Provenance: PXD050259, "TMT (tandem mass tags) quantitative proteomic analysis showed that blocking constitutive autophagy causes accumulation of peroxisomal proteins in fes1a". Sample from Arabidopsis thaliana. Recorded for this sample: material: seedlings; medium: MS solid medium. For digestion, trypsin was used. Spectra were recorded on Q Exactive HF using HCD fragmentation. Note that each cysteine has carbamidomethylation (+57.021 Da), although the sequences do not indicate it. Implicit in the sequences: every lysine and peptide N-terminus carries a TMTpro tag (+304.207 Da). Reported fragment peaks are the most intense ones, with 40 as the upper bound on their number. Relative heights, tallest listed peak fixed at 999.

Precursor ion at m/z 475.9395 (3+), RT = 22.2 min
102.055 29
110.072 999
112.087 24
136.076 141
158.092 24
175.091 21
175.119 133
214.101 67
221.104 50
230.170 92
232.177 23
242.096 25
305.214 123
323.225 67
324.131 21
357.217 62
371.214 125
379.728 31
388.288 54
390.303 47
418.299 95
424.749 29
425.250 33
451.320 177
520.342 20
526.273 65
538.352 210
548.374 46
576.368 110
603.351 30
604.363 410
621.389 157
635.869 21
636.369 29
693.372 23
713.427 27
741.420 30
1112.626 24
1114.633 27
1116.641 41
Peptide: IGEHM[Oxidation]SK, 0.98
Mods: oxidation on M5
Elemental formula: C49[13C]14H106N12[15N]4O18S
Monoisotopic mass: 1424.7943 Da
Share of listed intensity explained: 69%
Bonds covered: 5 of 6
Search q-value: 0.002
Order not shown by the fragments: G2-E3
Peaks accounted for:
mz,ion
451.320,y1
538.352,y2
418.299,b1
604.363,b3
741.420,b4
371.214,b4²⁺
520.342,y2-H2O
621.389,y3-CH4SO
390.303,a1
576.368,a3
713.427,a4
324.131,int GEH
102.055,imm E
110.072,imm H
305.214,whole tag